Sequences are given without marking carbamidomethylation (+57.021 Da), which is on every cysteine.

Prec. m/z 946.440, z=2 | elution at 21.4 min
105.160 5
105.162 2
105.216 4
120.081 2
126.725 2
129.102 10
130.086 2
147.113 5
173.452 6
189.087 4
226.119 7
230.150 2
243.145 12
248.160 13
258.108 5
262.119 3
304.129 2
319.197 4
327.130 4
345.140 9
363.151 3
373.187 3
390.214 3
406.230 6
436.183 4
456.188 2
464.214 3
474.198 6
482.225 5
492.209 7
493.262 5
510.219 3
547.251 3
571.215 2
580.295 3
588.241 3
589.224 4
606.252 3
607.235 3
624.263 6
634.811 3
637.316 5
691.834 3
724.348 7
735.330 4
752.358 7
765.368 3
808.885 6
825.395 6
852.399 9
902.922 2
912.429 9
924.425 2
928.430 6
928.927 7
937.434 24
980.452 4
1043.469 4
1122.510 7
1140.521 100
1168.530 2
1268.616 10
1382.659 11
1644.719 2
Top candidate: STSSFNKPMSTSGSSSATK
Certainty: secure
Other contenders: -
Calculated monoisotopic mass: 1890.8629 Da
Explained intensity: 82%
From protein: Lipoprotein (SMUL_0143, A0AA86DY89)
Location: 162-180
Species: Sulfurospirillum multivorans
Assigned peaks:
y1+: 147.113
y2+: 248.160
y3+: 319.197
y4+: 406.230
y5+: 493.262
y6+: 580.295
y7+: 637.316
y8+: 724.348
y9+: 825.395
y10+: 912.429
y11+: 1043.469
y12+: 1140.521
y13+: 1268.616
y13++: 634.811
y14+: 1382.659
y14++: 691.834
y15++: 765.368
y16++: 808.885
y17++: 852.399
y18++: 902.922
b2+: 189.087
b4+: 363.151
b5+: 510.219
b6+: 624.263
b7+: 752.358
b9+: 980.452
b11+: 1168.530
b17+: 1644.719
y1-H2O+: 129.102
y1-NH3+: 130.086
y2-H2O+: 230.150
y12-H2O+: 1122.510
b3-H2O+: 258.108
b4-H2O+: 345.140
b5-H2O+: 492.209
b6-H2O+: 606.252
b6-NH3+: 607.235
b7-NH3+: 735.330
a5+: 482.225
parent-H2O++: 937.434
internal NK: 243.145
internal FN: 262.119
internal FNK: 390.214
internal SSFN: 436.183
imm(F): 120.081

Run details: Organisms in this study: Sulfurospirillum multivorans and Sulfurospirillum cavolei NBRC 109482. The sample: material: cells; extract: crude extract, short SDS gel cleanup. The protease used was trypsin. Which instrument and fragmentation? Orbitrap Fusion and HCD.